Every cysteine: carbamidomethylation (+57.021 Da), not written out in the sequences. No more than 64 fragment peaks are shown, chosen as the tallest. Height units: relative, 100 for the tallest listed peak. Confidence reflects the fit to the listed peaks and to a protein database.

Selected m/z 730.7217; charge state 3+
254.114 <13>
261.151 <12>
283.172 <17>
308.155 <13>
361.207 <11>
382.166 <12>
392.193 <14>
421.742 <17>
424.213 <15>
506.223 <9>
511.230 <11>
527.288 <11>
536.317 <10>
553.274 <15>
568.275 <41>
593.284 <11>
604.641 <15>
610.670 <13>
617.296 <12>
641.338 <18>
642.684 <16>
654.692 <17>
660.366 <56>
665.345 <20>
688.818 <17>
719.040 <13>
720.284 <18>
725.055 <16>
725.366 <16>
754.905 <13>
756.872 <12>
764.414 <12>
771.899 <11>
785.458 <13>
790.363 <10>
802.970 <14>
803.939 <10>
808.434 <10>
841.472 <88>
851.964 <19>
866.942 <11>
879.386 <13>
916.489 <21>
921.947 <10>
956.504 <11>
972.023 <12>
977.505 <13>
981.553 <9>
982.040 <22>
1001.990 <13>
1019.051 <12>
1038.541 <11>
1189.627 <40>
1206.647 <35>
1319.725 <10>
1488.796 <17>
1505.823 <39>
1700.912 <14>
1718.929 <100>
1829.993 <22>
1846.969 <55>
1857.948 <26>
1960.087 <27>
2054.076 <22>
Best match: ETLQNVWIHLDGPGVMRPK (fairly high)
Precursor error: +0.8 ppm; Intensity explained: 47%; Species: Mus musculus; Order not fixed by the main ion series: E1-T2, N5-V6, H9-L10, G12-K19
Fragment matches: b5-18 at 568.275, y12(2+) at 660.366, precursor-17(3+) at 725.055, b14-18(2+) at 771.899, y8 at 841.472, y9 at 956.504, y17-17(2+) at 972.023, y11-17 at 1189.627, y11 at 1206.647, y12 at 1319.725, y13-17 at 1488.796, y13 at 1505.823, y15-18 at 1700.912, y15 at 1718.929, y16-17 at 1829.993, y16 at 1846.969, y17 at 1960.087

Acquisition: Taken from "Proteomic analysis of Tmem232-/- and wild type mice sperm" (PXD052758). Sample from Mus musculus. enzyme=trypsin. MS instrument: timsTOF Pro. Multiply charged fragments may be listed at their singly charged m/z, since the data were charge-deconvoluted.